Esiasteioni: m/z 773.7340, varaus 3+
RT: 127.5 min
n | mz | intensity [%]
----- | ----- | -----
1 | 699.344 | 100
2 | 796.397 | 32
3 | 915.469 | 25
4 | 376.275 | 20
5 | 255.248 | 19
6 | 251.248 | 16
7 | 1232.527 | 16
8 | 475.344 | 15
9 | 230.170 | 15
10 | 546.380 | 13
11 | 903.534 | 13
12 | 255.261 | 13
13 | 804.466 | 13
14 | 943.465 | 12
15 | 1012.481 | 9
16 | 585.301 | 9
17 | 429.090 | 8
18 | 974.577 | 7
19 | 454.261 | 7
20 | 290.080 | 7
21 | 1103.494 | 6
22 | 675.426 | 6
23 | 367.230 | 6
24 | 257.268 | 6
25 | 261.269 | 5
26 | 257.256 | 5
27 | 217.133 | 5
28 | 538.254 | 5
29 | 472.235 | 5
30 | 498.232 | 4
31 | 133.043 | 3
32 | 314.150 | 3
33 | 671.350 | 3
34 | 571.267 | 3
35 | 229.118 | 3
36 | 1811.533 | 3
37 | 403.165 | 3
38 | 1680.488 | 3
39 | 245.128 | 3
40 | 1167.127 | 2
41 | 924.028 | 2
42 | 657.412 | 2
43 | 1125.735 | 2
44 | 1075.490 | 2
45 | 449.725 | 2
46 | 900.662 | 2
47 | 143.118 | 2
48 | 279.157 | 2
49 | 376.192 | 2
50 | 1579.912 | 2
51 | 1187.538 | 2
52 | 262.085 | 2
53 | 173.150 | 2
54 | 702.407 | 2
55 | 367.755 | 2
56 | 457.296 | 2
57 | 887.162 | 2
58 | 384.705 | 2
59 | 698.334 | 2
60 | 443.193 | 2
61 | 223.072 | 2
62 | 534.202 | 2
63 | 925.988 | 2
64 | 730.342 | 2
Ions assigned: [(376.275, "y1"), (475.344, "y2"), (546.380, "y3"), (675.426, "y4"), (804.466, "y5"), (903.534, "y6"), (974.577, "y7"), (367.230, "b1"), (454.261, "b2"), (585.301, "b3"), (699.344, "b4"), (796.397, "b5"), (943.465, "b6"), (472.235, "b6++"), (1103.494, "b7"), (1232.527, "b8"), (657.412, "y4-H2O"), (671.350, "a4"), (915.469, "a6"), (217.133, "PF-CO internal"), (229.118, "VE internal"), (245.128, "PF internal"), (262.085, "C[+57.0215]E-CO internal"), (290.080, "C[+57.0215]E internal"), (403.165, "C[+57.0215]EI internal"), (534.202, "PFC[+57.0215]E internal"), (133.043, "C(cam) immonium"), (230.170, "cleaved tag")]
Candidates:
#1 [+229.1629]-HSMNPFC[+57.0215]EIAVEEAVK[+229.1629] | 99%
PTMs: a TMT 6/10/11-plex tag on the N-terminus, carbamidomethylation on C7 and a TMT 6/10/11-plex tag on K16; Calculated mass: 2318.1805 Da; Precursor mass error: -0.1 ppm; Intensity explained: 70%; Bonds covered: 15 of 15; Protein match: Electron transfer flavoprotein subunit beta (A0A3Q2DAM2); Species: Cyprinodon variegatus; Neutral mass: 2318.180 Da; Order not shown by the fragments: none

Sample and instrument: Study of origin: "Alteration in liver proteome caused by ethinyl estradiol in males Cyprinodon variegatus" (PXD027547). The sample derives from Cyprinodon variegatus. Protease: trypsin. The experiment used LTQ Orbitrap Elite as its mass spectrometer.